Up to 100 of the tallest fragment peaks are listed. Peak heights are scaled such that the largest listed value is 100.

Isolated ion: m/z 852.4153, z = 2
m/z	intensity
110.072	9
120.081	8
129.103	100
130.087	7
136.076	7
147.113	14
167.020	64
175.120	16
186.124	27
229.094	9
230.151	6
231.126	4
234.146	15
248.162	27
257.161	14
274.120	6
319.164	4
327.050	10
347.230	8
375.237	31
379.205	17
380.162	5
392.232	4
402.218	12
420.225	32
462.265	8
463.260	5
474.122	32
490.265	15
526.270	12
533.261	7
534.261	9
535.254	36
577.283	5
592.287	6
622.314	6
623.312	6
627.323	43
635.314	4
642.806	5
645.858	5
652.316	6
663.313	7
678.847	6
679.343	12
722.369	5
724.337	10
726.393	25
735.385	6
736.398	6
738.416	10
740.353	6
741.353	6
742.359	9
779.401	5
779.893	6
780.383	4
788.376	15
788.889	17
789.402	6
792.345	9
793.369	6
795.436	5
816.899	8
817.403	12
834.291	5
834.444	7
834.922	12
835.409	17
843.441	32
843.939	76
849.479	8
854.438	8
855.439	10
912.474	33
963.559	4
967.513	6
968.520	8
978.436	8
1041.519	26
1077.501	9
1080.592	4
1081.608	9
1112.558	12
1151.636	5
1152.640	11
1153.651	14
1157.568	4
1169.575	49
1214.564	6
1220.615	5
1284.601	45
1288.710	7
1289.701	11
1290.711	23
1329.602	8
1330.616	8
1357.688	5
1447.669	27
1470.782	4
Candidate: AGKYDGAEWVHDSLR
ID confidence: very high
Not ruled out: -
Elemental formula: C75H110N22O24; Explained intensity: 37%; Bond coverage: 12 of 14; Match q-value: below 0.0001; From protein: 1-acyl-sn-glycerol-3-phosphate acyltransferase, putative (DVU_1688, Q72BE8); Order not shown by the fragments: G2-K3, S13-L14
Ion assignments:
1169.58	y10
1284.60	y11
627.32	y5
535.25	b5
912.47	y7
420.23	b4
375.24	y3
1447.67	y12
1041.52	y8
726.39	y6
175.12	y1
490.27	y4
257.16	b3
1112.56	y9
817.40	y14²⁺ M+1
402.22	b4-H2O
724.34	y12²⁺
1077.50	b10
110.07	imm H
978.44	b9
1330.62	b12 M+1
1329.60	b12
816.90	y14²⁺
136.08	imm Y
663.31	b7
1214.56	b11
642.81	y11²⁺
392.23	a4
635.31	a7

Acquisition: Organisms in this study: Nitratidesulfovibrio vulgaris str. Hildenborough and Methanococcus maripaludis S2. Conditions of this sample: material: whole cells; medium: CCMA medium, anaerobic, 37 °C; time: stationary phase. The digesting enzyme was trypsin. Acquired on Orbitrap Exploris 480 with HCD.